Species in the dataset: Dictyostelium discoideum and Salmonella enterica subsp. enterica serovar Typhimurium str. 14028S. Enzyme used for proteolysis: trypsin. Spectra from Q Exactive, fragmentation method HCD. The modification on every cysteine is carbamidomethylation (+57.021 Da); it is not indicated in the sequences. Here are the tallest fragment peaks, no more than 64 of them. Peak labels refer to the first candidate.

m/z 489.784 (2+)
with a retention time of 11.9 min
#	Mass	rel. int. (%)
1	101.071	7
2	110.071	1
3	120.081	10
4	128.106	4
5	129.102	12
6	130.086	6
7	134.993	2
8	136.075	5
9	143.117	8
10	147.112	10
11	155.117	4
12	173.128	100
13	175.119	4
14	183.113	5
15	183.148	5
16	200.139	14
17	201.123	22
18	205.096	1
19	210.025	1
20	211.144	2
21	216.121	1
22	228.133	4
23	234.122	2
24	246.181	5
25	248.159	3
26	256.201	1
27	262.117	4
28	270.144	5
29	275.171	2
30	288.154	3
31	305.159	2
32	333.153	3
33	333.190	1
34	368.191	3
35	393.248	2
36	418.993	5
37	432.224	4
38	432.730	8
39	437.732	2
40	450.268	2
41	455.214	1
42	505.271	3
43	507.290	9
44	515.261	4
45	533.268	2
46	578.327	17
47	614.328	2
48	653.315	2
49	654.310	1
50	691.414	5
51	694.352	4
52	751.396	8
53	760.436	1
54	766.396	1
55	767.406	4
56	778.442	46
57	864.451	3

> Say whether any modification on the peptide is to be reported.
None.

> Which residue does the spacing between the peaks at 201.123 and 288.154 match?
Spacing 87.031 -> serine (S), residue mass 87.032.

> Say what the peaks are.
147.112 (y(1)+), 246.181 (y(2)+), 393.248 (y(3)+), 450.268 (y(4)+), 507.290 (y(5)+), 578.327 (y(6)+), 691.414 (y(7)+), 778.442 (y(8)+), 201.123 (b(2)+), 288.154 (b(3)+), 129.102 (y(1)-H2O+), 130.086 (y(1)-NH3+), 760.436 (y(8)-H2O+), 183.113 (b(2)-H2O+), 270.144 (b(3)-H2O+), 173.128 (a(2)+), 205.096 (int. GF), 262.117 (int. GGF), 333.153 (int. AGGF), 120.081 (imm F)

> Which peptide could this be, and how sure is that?
#1 TVSLAGGFVK (confidence 99%)

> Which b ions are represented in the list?
b2 and b3.